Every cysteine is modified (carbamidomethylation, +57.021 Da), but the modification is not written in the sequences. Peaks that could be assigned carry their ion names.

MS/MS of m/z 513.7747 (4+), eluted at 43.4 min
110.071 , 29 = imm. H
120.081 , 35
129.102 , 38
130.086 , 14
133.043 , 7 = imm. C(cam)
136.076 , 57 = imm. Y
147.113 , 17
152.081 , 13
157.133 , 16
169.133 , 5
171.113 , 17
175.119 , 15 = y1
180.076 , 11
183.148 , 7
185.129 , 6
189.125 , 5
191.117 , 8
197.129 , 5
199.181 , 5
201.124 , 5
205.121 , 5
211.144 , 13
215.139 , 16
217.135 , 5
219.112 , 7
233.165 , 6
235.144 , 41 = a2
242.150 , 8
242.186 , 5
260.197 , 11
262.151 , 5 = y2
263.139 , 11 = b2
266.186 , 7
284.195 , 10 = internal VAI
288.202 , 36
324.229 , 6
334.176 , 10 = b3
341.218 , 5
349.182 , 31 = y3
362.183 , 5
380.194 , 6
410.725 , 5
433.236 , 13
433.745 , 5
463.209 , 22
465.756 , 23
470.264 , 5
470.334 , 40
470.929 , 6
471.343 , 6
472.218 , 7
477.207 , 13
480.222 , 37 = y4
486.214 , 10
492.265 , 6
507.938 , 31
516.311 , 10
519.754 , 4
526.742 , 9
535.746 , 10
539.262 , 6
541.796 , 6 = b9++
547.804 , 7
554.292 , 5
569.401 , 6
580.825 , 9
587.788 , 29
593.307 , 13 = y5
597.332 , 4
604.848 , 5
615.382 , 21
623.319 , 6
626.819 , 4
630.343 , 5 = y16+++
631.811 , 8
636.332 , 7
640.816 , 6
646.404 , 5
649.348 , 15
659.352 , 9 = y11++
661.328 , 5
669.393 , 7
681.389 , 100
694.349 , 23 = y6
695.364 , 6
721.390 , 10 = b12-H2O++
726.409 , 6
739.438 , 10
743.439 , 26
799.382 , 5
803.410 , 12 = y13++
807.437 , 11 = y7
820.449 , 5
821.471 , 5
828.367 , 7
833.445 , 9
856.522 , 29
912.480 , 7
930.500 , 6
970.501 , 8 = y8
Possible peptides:
1. YVAICKPLHYLTIMSSR - secure
Modifications: only the fixed ones
Error: +0.0 ppm
Explained intensity: 27%
Backbone bonds with an ion: 13 of 16

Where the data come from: The spectra were recorded with HCD fragmentation. The sample consists of synthetic peptides.